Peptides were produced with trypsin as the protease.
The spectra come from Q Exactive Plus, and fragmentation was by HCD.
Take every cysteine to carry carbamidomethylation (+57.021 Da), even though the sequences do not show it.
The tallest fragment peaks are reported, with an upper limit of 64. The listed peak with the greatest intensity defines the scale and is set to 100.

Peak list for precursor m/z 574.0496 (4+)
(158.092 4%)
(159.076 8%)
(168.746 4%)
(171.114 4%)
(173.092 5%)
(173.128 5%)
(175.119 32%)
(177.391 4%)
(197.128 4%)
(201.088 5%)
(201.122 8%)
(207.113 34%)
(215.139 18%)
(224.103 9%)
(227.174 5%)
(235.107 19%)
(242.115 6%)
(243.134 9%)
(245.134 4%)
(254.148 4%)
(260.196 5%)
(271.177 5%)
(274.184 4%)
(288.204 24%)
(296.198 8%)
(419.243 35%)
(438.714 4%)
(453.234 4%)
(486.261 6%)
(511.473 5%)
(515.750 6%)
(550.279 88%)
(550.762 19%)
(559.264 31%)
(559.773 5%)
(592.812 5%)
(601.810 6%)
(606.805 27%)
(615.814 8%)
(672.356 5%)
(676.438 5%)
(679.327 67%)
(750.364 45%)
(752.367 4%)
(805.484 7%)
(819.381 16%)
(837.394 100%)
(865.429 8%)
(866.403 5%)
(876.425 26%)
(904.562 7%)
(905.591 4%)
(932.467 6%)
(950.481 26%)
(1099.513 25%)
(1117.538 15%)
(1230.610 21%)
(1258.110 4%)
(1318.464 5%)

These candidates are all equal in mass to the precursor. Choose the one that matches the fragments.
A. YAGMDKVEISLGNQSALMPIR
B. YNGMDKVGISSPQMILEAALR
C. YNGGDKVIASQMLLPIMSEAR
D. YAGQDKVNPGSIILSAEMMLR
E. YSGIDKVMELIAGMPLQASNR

D, namely YAGQDKVNPGSIILSAEMMLR. Matching b and y ions: 3 for A, 3 for B, 1 for C, 17 for D and 1 for E.

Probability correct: 0.99
Labelled peaks: y7 (837.394) | y4 (550.279) | y5 (679.327) | y6 (750.364) | y3 (419.243) | a2 (207.113) | y1 (175.119) | b11 2+ (559.264) | b12-H2O 2+ (606.805) | y8 (950.481) | b8 (876.425) | b11-H2O (1099.513) | y2 (288.204) | b12 (1230.610) | b2 (235.107) | b11-NH3 2+ (550.762) | y7-H2O (819.381) | b11 (1117.538) | int. PGS-H2O (224.103) | b12 2+ (615.814) | int. SA (159.076) | int. SI (201.122) | y8-H2O (932.467) | b10 2+ (515.750) | int. PGS (242.115) | y2-NH3 (271.177) | int. AE (201.088) | int. AE-CO (173.092) | int. II (227.174) | b13 2+ (672.356) | int. SI-CO (173.128) | int. ML (245.134) | b8 2+ (438.714) | y1-NH3 (158.092)